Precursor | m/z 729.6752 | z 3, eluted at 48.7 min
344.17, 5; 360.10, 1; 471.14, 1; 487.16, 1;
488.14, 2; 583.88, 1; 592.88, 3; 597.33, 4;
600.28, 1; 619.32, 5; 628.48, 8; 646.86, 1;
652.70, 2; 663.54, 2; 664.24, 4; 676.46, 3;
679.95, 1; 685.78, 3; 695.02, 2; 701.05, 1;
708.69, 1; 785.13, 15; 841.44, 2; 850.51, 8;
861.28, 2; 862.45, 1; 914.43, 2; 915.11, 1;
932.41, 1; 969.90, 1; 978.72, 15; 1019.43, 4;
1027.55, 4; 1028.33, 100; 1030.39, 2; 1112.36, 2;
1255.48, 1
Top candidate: (tmt)-NPGVGNGDDEAAELMQQVN (very likely, 90%)
Theoretical neutral mass: 2186.0113 Da
Explained intensity: 76%
Backbone bonds with an ion: 9 of 18
Observed mass: 2186.004 Da
Termini: one end was not made by the enzyme
Order not shown by the fragments: P2-V4, G5-E10, E13-L14
Peak annotations: 344.17 (b1), 592.88 (b10++), 597.33 (b4), 628.48 (b11++), 664.24 (b12++), 785.13 (b14++), 850.51 (b15++), 978.72 (b17++), 1028.33 (b18++)

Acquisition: Source organism: Homo sapiens. Sample conditions: material: nuclear lysate; extract: streptavidin enrichment of biotin-tagged chromatin proteins. Proteolysis was carried out with trypsin. The measurements used LTQ Orbitrap as the mass spectrometer and CID for fragmentation. Fragment tolerance: 0.5 m/z.